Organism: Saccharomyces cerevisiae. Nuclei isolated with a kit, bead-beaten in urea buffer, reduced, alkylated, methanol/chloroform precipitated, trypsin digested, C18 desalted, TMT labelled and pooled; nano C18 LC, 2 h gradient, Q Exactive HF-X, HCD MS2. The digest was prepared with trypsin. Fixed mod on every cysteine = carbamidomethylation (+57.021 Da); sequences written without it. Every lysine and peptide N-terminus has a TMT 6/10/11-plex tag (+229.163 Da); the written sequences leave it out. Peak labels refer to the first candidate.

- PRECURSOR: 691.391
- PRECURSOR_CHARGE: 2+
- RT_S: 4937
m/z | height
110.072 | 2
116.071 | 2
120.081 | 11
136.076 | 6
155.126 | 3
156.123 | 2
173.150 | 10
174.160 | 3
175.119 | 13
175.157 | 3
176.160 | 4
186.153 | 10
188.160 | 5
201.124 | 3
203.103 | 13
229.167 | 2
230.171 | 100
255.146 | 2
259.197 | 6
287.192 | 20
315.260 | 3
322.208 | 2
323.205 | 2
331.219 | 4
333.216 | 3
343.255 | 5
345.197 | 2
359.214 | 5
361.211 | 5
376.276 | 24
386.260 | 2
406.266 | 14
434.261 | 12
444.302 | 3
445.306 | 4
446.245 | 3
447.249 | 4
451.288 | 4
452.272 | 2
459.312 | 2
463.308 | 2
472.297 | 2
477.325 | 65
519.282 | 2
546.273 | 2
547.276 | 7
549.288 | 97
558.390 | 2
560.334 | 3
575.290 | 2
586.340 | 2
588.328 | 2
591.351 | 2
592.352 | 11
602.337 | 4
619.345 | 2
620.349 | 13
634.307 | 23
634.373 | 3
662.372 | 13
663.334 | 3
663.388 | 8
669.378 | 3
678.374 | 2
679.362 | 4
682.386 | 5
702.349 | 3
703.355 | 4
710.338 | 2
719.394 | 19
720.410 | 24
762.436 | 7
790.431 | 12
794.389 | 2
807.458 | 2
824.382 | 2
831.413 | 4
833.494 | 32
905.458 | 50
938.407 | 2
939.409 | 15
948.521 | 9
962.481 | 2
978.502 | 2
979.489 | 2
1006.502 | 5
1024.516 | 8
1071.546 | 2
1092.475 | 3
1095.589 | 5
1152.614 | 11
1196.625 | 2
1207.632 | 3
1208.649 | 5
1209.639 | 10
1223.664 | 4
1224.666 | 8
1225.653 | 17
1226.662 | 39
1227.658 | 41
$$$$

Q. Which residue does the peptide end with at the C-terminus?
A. It is lysine (K).

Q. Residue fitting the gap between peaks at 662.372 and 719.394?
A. That is a gap of 57.022, so it matches glycine (G) (residue mass 57.021).

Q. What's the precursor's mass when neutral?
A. A neutral mass of 1380.767 Da follows from (m/z − 1.00728) × 2.

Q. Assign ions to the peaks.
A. 376.276 -> y1 +K | 477.325 -> y2 +T | 592.352 -> y3 +D | 663.388 -> y4 +A | 720.410 -> y5 +G | 833.494 -> y6 +L | 948.521 -> y7 +D | 1095.589 -> y8 +F | 287.192 -> b1 +G | 434.261 -> b2 +F | 549.288 -> b3 +D | 662.372 -> b4 +L | 719.394 -> b5 +G | 790.431 -> b6 +A | 905.458 -> b7 +D | 1006.502 -> b8 +T | 459.312 -> y2-H2O | 259.197 -> a1 | 406.266 -> a2 | 634.373 -> a4 | 762.436 -> a6 | 682.386 -> precursor-H2O++ | 120.081 -> imm(F) | 230.171 -> cleaved tag

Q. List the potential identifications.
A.
1. GFDLGADTK (prob. 99%)

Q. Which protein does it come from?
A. Pleiotropic ABC efflux transporter of multiple drugs (PDR5, P33302), residues 212 to 220.